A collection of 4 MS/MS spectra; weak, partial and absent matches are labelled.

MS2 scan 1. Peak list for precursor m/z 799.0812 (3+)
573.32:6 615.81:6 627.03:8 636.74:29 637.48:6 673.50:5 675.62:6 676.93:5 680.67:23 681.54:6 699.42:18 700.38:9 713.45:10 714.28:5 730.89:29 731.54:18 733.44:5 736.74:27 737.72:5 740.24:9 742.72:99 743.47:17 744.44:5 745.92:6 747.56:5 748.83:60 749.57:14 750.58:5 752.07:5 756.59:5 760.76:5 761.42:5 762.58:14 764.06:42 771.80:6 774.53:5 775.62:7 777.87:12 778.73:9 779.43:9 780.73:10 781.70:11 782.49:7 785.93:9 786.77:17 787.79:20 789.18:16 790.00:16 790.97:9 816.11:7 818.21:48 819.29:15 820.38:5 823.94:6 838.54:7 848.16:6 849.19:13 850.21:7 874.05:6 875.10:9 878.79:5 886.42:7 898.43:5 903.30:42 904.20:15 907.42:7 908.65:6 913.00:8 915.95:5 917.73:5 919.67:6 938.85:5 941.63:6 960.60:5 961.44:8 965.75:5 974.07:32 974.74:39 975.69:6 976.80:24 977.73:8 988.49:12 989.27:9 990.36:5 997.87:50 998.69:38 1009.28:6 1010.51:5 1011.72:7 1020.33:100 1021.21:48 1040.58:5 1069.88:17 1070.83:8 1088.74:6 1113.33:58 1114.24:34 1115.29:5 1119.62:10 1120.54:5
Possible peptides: {"AVSVSM[Oxidation]GLGVEALEHLSPGEQLR": "99%"}
What each peak is: 680.67 is b14²⁺ or y19³⁺, 699.42 is y6, 700.38 is y6 isotope, 740.24 is y13²⁺ or b15-H2O²⁺, 742.72 is y21³⁺, 743.47 is b8-H2O, 744.44 is b8-H2O isotope, 748.83 is b15²⁺, 761.42 is b8, 818.21 is y15²⁺, 849.19 is b17²⁺, 903.30 is y17²⁺, 976.80 is y18²⁺, 1020.33 is y19²⁺, 1069.88 is y20²⁺, 1113.33 is y21²⁺

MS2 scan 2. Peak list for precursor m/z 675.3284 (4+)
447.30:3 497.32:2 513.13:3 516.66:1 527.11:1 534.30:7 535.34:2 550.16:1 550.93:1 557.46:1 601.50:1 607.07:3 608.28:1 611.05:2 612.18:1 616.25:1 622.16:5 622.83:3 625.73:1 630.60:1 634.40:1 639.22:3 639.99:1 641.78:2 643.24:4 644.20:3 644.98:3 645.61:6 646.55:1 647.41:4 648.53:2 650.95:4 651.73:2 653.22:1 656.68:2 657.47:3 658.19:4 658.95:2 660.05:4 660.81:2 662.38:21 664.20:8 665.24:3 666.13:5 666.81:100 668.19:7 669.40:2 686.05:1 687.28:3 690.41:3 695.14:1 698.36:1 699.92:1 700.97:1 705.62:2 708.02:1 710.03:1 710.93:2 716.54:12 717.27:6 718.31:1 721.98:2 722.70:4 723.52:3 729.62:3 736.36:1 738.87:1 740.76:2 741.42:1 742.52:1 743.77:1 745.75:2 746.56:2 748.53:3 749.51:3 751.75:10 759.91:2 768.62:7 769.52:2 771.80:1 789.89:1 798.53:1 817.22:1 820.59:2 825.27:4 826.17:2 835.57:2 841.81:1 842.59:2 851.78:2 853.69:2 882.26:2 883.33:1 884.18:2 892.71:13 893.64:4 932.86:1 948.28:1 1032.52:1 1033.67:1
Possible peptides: {"AREASGAPTSSKDNYLGGTSTISDNAK": "99%"}
What each peak is: 447.30 is y4, 534.30 is y5, 535.34 is y5 isotope, 643.24 is b7, 647.41 is y6, 648.53 is y6 isotope, 716.54 is b22-H2O³⁺, 748.53 is y7, 751.75 is b23³⁺ or y23-H2O³⁺

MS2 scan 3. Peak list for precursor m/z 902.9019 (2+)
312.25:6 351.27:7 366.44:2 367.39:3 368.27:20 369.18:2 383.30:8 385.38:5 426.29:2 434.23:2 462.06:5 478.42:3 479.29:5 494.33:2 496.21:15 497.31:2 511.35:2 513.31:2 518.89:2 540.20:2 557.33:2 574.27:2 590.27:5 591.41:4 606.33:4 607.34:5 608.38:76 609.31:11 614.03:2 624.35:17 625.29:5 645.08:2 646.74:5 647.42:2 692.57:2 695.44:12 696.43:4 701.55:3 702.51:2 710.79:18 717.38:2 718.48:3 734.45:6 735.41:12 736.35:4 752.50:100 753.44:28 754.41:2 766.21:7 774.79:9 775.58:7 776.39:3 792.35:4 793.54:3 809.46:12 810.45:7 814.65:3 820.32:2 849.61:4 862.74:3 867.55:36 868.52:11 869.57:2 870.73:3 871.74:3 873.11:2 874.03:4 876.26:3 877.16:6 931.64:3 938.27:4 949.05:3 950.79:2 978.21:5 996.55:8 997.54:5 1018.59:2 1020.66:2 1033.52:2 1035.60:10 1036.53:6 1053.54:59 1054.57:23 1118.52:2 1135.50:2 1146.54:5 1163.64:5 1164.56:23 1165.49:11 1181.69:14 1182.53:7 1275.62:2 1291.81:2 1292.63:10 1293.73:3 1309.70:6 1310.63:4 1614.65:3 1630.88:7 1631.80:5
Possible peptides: {"[Gln->pyro-Glu]-QQQQQQGEDGSPQAHR": "99%"}
What each peak is: 312.25 is y2, 351.27 is b3-NH3, 368.27 is b3, 369.18 is b3 isotope, 383.30 is y3, 479.29 is b4-NH3, 494.33 is y4-NH3, 496.21 is b4, 497.31 is b4 isotope, 511.35 is y4, 606.33 is b5-H2O, 607.34 is b5-NH3, 608.38 is y5, 609.31 is y5 isotope, 624.35 is b5, 625.29 is b5 isotope, 695.44 is y6, 696.43 is y6 isotope, 735.41 is b6-NH3 or y7-NH3, 752.50 is y7, 753.44 is y7 isotope, 792.35 is b7-NH3, 809.46 is b7, 810.45 is b7 isotope, 867.55 is y8, 868.52 is y8 isotope, 996.55 is y9, 997.54 is y9 isotope, 1035.60 is y10-H2O or b9-H2O, 1053.54 is y10, 1054.57 is y10 isotope, 1163.64 is y11-H2O, 1164.56 is y11-NH3, 1165.49 is y11-NH3 isotope, 1181.69 is y11, 1182.53 is y11 isotope, 1292.63 is y12-NH3, 1293.73 is y12-NH3 isotope, 1309.70 is y12, 1310.63 is y12 isotope, 1630.88 is b15, 1631.80 is b15 isotope

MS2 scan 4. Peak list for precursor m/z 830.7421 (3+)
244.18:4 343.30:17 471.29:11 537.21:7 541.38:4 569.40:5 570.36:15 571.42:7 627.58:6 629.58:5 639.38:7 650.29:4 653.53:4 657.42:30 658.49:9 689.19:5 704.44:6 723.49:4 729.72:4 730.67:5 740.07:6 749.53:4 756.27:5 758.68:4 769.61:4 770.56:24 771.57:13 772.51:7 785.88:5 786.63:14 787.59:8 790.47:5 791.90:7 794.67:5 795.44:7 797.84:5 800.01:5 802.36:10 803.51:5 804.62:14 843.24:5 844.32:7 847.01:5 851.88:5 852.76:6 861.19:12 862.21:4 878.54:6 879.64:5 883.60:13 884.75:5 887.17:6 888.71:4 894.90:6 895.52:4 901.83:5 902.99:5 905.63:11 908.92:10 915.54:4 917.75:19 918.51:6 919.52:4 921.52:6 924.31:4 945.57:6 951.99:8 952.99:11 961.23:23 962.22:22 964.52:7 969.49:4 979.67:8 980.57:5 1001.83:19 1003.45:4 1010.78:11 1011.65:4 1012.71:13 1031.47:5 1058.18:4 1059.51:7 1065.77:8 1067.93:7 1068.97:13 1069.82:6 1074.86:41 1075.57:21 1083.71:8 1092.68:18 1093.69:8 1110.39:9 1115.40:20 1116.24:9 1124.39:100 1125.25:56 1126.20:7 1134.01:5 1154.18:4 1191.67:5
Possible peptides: {"SHM[Oxidation]VSVDFPEMMAEIISVQVPK": "40%", "SHMVSVDFPEMM[Oxidation]AEIISVQVPK": "35%", "SHMVSVDFPEM[Oxidation]MAEIISVQVPK": "25%"}
The site of the modification is ambiguous.
What each peak is, taking the likeliest candidate: 244.18 is y2, 343.30 is y3, 471.29 is b4 or y4, 570.36 is y5, 571.42 is y5 isotope, 657.42 is y6, 658.49 is y6 isotope, 704.44 is b12²⁺, 770.56 is y7, 771.57 is y7 isotope, 786.63 is y14²⁺, 804.62 is b14²⁺, 861.19 is b15²⁺, 883.60 is y8, 884.75 is y8 isotope, 917.75 is y16²⁺ or b16²⁺, 951.99 is b17-H2O²⁺, 961.23 is b17²⁺, 1010.78 is y18²⁺ or b18²⁺, 1012.71 is y9, 1065.77 is b19-H2O²⁺ or y10-H2O, 1074.86 is b19²⁺, 1083.71 is y10, 1124.39 is b20²⁺

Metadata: In terms of species, the sample is from Homo sapiens. The digest was prepared with trypsin. Fragmentation by CID; spectra measured on LTQ Orbitrap Velos. Low-resolution MS/MS; allow 0.5 m/z on fragment masses.